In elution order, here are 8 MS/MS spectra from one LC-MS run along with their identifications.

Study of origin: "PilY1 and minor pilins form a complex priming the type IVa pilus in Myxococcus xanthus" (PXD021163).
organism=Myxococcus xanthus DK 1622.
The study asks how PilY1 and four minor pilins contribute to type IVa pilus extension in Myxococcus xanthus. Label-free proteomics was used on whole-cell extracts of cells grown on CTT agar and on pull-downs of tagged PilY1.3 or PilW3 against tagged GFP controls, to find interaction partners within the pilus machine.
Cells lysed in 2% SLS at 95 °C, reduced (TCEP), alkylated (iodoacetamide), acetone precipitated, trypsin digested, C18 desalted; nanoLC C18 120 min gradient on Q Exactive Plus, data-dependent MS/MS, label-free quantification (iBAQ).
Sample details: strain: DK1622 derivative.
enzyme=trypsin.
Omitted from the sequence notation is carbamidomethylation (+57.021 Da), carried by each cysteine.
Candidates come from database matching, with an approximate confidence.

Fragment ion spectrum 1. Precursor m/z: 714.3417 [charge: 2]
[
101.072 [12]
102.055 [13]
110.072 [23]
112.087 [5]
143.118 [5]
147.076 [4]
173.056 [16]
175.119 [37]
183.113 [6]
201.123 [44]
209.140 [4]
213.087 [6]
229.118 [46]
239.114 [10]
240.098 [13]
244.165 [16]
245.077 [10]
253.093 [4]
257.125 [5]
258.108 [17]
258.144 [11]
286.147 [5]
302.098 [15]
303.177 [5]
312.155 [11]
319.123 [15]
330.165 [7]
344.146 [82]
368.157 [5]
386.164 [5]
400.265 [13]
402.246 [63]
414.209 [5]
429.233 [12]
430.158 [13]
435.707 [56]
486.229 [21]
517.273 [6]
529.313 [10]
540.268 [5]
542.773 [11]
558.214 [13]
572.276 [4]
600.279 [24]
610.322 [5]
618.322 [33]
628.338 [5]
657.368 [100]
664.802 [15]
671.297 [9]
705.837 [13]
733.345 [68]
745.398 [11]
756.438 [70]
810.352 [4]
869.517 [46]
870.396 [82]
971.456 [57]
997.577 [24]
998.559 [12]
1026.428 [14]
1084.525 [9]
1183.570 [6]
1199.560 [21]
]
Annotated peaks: 101.072 immonium Q | 102.055 immonium E | 110.072 immonium H | 112.087 immonium R-NH3 | 175.119 y_1 | 201.123 a_2 | 229.118 b_2 | 239.114 TH internal | 245.077 ED internal | 253.093 HD internal | 286.147 y_2-NH3 | 303.177 y_2 | 312.155 DLT-H2O internal | 330.165 DLT internal | 344.146 b_3 | 402.246 y_3 | 435.707 y_7++ | 486.229 y_8++ | 517.273 y_4 | 540.268 b_5-H2O | 542.773 y_9++ | 600.279 y_10++ | 618.322 y_5 | 664.802 y_11++ | 705.837 prec-NH3++ | 733.345 y_6 | 810.352 b_7 | 870.396 y_7 | 971.456 y_8 | 1026.428 b_9 | 1084.525 y_9 | 1199.560 y_10
Call: VEDLTHDTDVQR, probability 99%
Mods: none
Error: +0.0 ppm
Measured neutral mass: 1426.669 Da
Probably mixed in: GDEQQLVGAERPK, charge 2, m/z 713.87; its peaks: 173.056 b_2 | 244.165 y_2 | 302.098 b_3 | 400.265 y_3 | 430.158 b_4 | 558.214 b_5 | 657.368 y_6 | 671.297 b_6 | 756.438 y_7 | 869.517 y_8 | 997.577 y_9 | 1183.570 b_11

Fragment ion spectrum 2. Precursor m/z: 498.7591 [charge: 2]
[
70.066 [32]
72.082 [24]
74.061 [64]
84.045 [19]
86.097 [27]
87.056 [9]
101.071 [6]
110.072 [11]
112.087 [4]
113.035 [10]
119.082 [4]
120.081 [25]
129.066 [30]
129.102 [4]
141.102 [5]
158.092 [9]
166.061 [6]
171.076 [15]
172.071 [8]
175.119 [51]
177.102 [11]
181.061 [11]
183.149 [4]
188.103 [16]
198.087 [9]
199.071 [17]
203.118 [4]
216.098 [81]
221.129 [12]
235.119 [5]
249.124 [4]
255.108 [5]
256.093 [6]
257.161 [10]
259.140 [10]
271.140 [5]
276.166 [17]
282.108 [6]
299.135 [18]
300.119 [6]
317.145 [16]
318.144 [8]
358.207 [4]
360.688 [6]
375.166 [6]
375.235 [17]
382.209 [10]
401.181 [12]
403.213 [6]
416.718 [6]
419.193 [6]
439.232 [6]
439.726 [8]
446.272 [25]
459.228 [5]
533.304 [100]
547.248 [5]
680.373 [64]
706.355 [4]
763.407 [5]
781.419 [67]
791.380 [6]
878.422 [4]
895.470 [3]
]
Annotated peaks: 72.082 immonium V | 74.061 a_1 | 87.056 immonium N | 112.087 immonium R-NH3 | 120.081 immonium F | 158.092 y_1-NH3 | 175.119 y_1 | 188.103 a_2 | 198.087 b_2-H2O | 199.071 b_2-NH3 | 216.098 b_2 | 221.129 TF-CO internal | 249.124 TF internal | 259.140 y_2-NH3 | 276.166 y_2 | 299.135 b_3-H2O | 300.119 b_3-NH3 | 317.145 b_3 | 358.207 y_3-NH3 | 375.235 y_3 | 382.209 y_7-H2O++ | 439.232 y_8-H2O++ | 439.726 y_8-NH3++ | 446.272 y_4 | 533.304 y_5 | 680.373 y_6 | 763.407 y_7-H2O | 781.419 y_7 | 895.470 y_8
Call: TNTFSAVTR, probability 99%
Mods: none
Error: +0.0 ppm
Measured neutral mass: 995.504 Da

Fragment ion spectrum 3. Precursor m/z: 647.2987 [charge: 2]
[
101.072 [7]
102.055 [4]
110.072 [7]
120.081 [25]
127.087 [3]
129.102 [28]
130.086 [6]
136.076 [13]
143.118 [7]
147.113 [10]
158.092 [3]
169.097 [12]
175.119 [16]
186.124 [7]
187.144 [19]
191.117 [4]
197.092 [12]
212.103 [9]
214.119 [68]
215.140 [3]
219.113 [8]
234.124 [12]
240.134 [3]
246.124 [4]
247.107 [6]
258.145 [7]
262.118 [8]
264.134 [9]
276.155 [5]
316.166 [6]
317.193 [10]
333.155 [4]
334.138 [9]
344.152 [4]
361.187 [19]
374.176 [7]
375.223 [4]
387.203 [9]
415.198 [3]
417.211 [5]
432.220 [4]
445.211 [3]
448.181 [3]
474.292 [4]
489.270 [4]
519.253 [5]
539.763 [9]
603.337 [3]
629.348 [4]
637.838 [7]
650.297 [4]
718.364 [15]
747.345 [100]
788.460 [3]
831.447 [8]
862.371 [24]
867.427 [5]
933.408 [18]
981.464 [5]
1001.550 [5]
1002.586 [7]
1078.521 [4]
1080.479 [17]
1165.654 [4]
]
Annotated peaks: 120.081 immonium F | 158.092 y_1-NH3 | 175.119 y_1 | 186.124 a_2 | 191.117 FA-CO internal | 197.092 b_2-NH3 | 214.119 b_2 | 219.113 FA internal | 234.124 NF-CO internal | 262.118 NF internal | 317.193 y_3 | 333.155 NFA internal | 334.138 FAD internal | 361.187 b_3 | 374.176 y_7++ | 415.198 b_4-NH3 | 432.220 b_4 | 448.181 NFAD internal | 519.253 y_5 | 650.297 y_6 | 747.345 y_7 | 862.371 b_8 | 933.408 y_9 | 1080.479 y_10
Call: VNFADPMSDAAR, probability 99%
Mods: none
Error: +0.7 ppm
Measured neutral mass: 1292.583 Da
Probably mixed in: QYGLIDEVVEK, charge 2, m/z 646.84; its peaks: 147.113 y_1 | 276.155 y_2 | 375.223 y_3 | 474.292 y_4 | 603.337 y_5 | 718.364 y_6 | 831.447 y_7 | 1001.550 y_9

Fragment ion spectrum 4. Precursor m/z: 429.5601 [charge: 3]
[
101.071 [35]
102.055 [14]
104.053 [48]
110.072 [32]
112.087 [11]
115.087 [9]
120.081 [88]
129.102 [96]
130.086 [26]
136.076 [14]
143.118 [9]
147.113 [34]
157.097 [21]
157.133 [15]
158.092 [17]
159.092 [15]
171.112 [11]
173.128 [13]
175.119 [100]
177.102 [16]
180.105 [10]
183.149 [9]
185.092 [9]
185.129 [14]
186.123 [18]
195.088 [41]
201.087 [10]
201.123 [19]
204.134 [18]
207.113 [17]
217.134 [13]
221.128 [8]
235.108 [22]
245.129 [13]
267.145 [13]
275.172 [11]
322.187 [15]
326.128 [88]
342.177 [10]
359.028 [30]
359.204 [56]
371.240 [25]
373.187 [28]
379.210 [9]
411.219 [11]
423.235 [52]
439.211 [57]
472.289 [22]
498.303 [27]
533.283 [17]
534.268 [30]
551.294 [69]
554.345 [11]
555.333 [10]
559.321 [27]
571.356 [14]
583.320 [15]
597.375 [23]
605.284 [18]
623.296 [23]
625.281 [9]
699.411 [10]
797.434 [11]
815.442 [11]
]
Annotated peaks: 101.071 immonium Q | 104.053 immonium M | 110.072 immonium H | 112.087 immonium R-NH3 | 120.081 immonium F | 157.097 PS-CO internal | 158.092 y_1-NH3 | 173.128 SI-CO internal | 175.119 y_1 | 185.092 PS internal | 195.088 b_2 | 201.123 SI internal | 245.129 ML internal | 267.145 y_4-H2O++ | 322.187 y_2 | 326.128 b_3 | 411.219 a_4 | 423.235 y_3 | 439.211 b_4 | 533.283 y_4-H2O | 534.268 y_4-NH3 | 551.294 y_4 | 605.284 b_6-H2O | 623.296 b_6
Call: GHMLPSIQTFR, probability 99%
Mods: none
Error: -1.3 ppm
Measured neutral mass: 1285.658 Da
Probably mixed in: LRVEVMSLPSR, charge 3, m/z 429.58; its peaks: 359.204 y_3 | 472.289 y_4 | 498.303 b_4 | 559.321 y_5 | 597.375 b_5 | 815.442 b_7

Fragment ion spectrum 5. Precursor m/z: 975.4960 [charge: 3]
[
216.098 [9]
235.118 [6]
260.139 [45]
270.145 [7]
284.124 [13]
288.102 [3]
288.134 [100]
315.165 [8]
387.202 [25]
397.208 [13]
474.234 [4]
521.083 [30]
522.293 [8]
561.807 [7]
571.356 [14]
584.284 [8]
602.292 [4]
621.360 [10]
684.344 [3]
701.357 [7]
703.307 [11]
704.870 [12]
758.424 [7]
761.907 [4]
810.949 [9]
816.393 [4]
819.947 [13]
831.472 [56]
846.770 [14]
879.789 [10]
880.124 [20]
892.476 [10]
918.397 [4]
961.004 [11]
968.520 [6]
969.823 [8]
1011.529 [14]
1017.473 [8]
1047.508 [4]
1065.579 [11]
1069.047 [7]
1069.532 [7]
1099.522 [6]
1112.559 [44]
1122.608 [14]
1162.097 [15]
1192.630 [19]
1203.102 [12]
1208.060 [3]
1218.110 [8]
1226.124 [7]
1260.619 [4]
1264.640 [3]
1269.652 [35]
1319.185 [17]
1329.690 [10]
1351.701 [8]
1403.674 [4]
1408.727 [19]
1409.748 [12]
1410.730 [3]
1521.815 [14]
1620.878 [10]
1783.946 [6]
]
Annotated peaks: 216.098 SQ internal | 235.118 PH internal | 260.139 a_2 | 288.134 b_2 | 315.165 VSQ internal | 387.202 b_3 | 474.234 b_4 | 561.807 y_10++ | 571.356 y_5 | 584.284 b_5-H2O | 602.292 b_5 | 684.344 b_6-NH3 | 701.357 b_6 | 704.870 y_14++ | 810.949 y_16++ | 831.472 y_7 | 879.789 y_25+++ | 880.124 y_25+++ iso1 | 892.476 y_17++ | 961.004 y_18++ | 968.520 y_8 | 969.823 prec-NH3+++ | 1011.529 y_19++ | 1047.508 b_20++ | 1065.579 y_9 | 1069.047 y_20++ | 1112.559 y_21++ | 1122.608 y_10 | 1162.097 y_22++ | 1226.124 y_23++ | 1260.619 y_24-H2O++ | 1269.652 y_24++ | 1319.185 y_25++ | 1351.701 y_13 | 1403.674 b_12 | 1408.727 y_14 | 1521.815 y_15 | 1620.878 y_16 | 1783.946 y_17
Call: TWVSQVSDTHYVIGSAAGPHPYPTVVR, probability 99%
Mods: none
Error: +1.5 ppm
Measured neutral mass: 2923.466 Da

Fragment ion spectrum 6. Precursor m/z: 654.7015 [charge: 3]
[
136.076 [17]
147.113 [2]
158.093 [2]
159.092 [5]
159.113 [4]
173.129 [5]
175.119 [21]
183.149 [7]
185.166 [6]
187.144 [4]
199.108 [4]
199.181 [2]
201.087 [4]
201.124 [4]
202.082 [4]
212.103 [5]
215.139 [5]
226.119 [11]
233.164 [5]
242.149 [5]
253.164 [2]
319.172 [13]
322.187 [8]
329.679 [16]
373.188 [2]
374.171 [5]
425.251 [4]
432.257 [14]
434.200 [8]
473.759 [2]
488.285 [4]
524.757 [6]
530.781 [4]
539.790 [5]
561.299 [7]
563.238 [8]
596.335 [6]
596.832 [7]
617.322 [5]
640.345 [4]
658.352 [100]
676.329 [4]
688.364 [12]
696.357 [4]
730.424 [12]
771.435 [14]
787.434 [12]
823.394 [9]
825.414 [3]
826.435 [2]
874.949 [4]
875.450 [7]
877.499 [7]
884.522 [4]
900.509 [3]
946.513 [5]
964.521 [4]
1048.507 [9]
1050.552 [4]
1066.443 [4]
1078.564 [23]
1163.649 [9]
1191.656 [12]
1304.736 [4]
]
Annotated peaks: 136.076 immonium Y | 158.093 y_1-NH3 | 173.129 SL-CO internal | 175.119 y_1 | 201.124 SL internal | 202.082 SN internal | 253.164 b_2-NH3 | 329.679 y_6++ | 432.257 y_4 | 473.759 b_8-H2O++ | 530.781 b_9-H2O++ | 539.790 b_9++ | 561.299 y_5 | 596.335 b_10++ | 596.832 b_10++ iso1 | 640.345 y_6-H2O | 658.352 y_6 | 730.424 b_6 | 771.435 y_7 | 877.499 b_7 | 884.522 y_8 | 946.513 b_8-H2O | 964.521 b_8 | 1078.564 b_9 | 1191.656 b_10 | 1304.736 b_11
Call: LRLPSYFSNLLPEGSLR, probability 99%
Mods: none
Error: +4.7 ppm
Measured neutral mass: 1961.083 Da

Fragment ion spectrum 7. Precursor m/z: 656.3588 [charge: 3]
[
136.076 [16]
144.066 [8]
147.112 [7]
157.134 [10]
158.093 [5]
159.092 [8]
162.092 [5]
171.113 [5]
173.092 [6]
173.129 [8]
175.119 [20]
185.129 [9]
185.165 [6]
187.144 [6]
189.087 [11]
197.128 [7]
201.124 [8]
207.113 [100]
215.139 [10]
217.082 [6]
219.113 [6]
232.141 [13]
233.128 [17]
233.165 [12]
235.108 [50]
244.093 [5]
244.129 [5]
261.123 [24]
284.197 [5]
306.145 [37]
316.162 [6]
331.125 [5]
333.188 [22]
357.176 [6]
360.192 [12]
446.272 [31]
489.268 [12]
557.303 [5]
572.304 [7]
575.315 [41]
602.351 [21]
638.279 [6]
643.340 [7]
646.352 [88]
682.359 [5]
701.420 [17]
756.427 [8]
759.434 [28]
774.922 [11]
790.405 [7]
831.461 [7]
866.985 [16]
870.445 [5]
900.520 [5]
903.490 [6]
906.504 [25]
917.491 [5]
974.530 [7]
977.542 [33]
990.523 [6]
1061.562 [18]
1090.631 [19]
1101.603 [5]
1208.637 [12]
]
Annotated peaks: 157.134 AL-CO internal | 158.093 y_1-NH3 | 175.119 y_1 | 185.129 AL internal | 187.144 LT-CO internal | 197.128 LT-H2O internal | 207.113 a_2 | 215.139 LT internal | 219.113 FA internal | 232.141 y_2 | 235.108 b_2 | 244.129 DK internal | 306.145 b_3 | 316.162 y_3-NH3 | 331.125 TND internal | 333.188 y_3 | 446.272 y_4 | 557.303 y_5-H2O | 575.315 y_5 | 646.352 y_6 | 759.434 y_7 | 774.922 y_14++ | 831.461 y_15++ | 866.985 y_16++ | 906.504 y_8 | 977.542 y_9 | 990.523 b_9 | 1061.562 b_10 | 1090.631 y_10 | 1208.637 b_11
Call: SFALTNDKLAFIAEITGR, probability 99%
Mods: none
Error: +1.1 ppm
Measured neutral mass: 1966.055 Da

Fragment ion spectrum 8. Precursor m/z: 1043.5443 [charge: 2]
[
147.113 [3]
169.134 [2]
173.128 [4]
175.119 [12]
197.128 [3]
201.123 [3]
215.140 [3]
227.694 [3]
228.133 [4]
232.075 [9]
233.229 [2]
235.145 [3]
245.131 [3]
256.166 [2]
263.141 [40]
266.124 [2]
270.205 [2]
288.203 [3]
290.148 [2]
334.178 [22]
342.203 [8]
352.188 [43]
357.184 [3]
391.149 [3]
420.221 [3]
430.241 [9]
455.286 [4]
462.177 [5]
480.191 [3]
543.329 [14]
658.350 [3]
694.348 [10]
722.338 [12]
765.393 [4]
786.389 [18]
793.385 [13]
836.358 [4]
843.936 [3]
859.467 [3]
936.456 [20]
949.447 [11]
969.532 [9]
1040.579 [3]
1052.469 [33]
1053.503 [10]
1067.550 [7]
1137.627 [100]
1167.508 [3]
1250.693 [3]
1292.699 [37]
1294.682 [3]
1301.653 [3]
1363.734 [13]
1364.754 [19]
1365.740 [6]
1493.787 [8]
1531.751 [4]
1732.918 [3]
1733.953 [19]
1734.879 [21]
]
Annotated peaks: 175.119 y_1 | 232.075 b_2 | 342.203 LDL internal | 430.241 y_4 | 462.177 b_4-H2O | 480.191 b_4 | 543.329 y_5 | 658.350 y_6 | 836.358 b_7 | 949.447 b_8 | 969.532 y_9 | 1040.579 y_10 | 1137.627 y_11 | 1250.693 y_12 | 1364.754 y_13 | 1493.787 y_14
Call: ACFTLENIPAPTLDLPGTR, probability 90%
Mods: only the fixed ones
Error: +8.4 ppm
Measured neutral mass: 2085.074 Da